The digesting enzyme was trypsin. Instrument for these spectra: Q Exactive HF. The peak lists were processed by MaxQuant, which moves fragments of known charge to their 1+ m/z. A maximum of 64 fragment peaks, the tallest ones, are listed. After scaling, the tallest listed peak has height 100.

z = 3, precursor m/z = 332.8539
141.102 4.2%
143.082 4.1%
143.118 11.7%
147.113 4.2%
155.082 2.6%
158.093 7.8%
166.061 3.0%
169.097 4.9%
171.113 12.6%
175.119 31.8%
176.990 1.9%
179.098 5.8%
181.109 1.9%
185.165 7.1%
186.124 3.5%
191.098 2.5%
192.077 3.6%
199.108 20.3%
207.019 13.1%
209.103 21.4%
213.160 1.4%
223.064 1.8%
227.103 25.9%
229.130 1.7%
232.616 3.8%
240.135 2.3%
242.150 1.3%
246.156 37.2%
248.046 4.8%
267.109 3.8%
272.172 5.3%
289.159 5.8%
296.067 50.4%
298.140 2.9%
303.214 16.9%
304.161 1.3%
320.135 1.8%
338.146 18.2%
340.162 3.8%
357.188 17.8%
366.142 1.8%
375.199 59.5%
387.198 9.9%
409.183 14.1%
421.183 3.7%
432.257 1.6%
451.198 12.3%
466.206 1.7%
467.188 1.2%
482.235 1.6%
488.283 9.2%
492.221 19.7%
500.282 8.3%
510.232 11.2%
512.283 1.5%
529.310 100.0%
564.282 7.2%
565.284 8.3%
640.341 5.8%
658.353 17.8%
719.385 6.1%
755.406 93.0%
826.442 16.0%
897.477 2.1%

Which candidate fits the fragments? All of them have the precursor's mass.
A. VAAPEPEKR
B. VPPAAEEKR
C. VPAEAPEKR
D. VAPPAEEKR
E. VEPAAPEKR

A - VAAPEPEKR. Series b and y, matched ions: 10 for A, 4 for B, 5 for C, 6 for D and 5 for E.

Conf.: 99%
Peak identities:
mz,ion
141.102,int(AP-28)
143.082,int(AA)
143.118,a(2)
158.093,y(1)-17
169.097,int(AP)
171.113,b(2)
175.119,y(1)
199.108,int(PE-28)
227.103,int(PE)
240.135,int(AAP)
242.150,b(3)
298.140,int(APE)
303.214,y(2)
432.257,y(3)
512.283,y(4)-17
529.310,y(4)
640.341,y(5)-18
658.353,y(5)
755.406,y(6)
826.442,y(7)
897.477,y(8)